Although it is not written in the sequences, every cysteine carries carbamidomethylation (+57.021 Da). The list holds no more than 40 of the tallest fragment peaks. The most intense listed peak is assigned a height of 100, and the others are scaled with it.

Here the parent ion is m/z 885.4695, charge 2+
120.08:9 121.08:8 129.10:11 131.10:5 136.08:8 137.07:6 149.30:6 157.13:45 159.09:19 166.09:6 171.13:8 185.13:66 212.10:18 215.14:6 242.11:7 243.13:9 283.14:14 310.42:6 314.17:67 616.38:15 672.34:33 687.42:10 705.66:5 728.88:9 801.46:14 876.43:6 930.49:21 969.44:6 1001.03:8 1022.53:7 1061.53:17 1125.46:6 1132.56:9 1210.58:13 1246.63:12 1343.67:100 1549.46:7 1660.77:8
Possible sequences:
- AIELPNAMENAGASLIR | secure
Monoisotopic mass: 1768.9142 Da; Backbone bonds with an ion: 10 of 16; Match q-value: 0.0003; Observed mass: 1768.924 Da; Order taken from the database: A1-I2, G12-R17
Ions assigned: 157.13 (a2) | 185.13 (b2) | 212.10 (PN internal) | 215.14 (IE-CO internal) | 243.13 (IE internal) | 283.14 (PNA internal) | 314.17 (b3) | 616.38 (y6) | 672.34 (y13++) | 687.42 (y7) | 728.88 (y14++) | 801.46 (y8) | 930.49 (y9) | 1061.53 (y10) | 1132.56 (y11) | 1246.63 (y12) | 1343.67 (y13)

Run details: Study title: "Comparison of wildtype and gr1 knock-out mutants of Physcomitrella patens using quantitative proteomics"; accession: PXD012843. Sample: Physcomitrium patens. Experimental condition: material: protonema; treatment: high light; time: 1 h; mixed genotypes: wild type background (plastid roGFP2 sensor line) and gr1 knockout. The digestion used trypsin. Fragmentation was carried out by HCD, with Q Exactive as the instrument.